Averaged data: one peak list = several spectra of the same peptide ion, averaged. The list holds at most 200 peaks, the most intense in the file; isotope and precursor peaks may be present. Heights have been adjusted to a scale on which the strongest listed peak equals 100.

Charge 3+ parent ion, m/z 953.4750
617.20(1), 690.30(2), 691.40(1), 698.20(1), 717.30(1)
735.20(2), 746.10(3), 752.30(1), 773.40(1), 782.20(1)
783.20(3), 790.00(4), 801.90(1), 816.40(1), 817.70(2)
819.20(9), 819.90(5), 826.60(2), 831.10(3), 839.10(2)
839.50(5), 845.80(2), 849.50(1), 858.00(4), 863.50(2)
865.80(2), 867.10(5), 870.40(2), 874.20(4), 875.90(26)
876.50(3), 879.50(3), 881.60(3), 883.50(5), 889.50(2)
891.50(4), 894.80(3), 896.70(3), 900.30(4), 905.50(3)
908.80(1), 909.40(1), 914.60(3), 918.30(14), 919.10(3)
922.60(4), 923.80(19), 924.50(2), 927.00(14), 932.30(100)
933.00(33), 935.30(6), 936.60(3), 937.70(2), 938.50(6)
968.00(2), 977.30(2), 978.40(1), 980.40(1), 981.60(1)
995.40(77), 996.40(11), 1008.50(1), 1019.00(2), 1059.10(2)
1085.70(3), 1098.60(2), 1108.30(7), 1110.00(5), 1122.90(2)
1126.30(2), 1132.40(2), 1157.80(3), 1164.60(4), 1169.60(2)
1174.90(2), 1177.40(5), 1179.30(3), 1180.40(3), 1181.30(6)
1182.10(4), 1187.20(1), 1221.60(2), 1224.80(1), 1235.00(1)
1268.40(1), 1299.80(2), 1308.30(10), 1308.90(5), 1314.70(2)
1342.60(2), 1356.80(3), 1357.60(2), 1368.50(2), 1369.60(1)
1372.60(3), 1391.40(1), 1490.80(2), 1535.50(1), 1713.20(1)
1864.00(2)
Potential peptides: {"HGVLALVDNDM(ox)PIVM(ox)LLPDDYNFPK": "confident, 99%"}
Elemental formula: C129H200N30O39S2
Source protein: Probable glutamine--fructose-6-phosphate aminotransferase [isomerizing] (SPBC12C2.11, Q09740)
Position in protein: 594-618
Species: Schizosaccharomyces pombe
Residues the ladder does not order: H1-M11, P12-M15, P18-D19, D20-Y21, N22-F23, P24-K25
Peak assignments: 783.20 y6; 819.20 b15++; 839.50 y14++; 875.90 b16++; 923.80 b17-NH3++ or b17-H2O++; 932.30 b17++; 977.30 y8-H2O; 978.40 y8-H2O 13C; 995.40 y8; 996.40 y8 13C; 1108.30 y9; 1177.40 b21++; 1181.30 b11; 1221.60 y10; 1308.30 b23++

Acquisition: This sample is of Schizosaccharomyces pombe origin. For these spectra the fragmentation method was CID. Expect fragment mass errors of up to 0.5 m/z.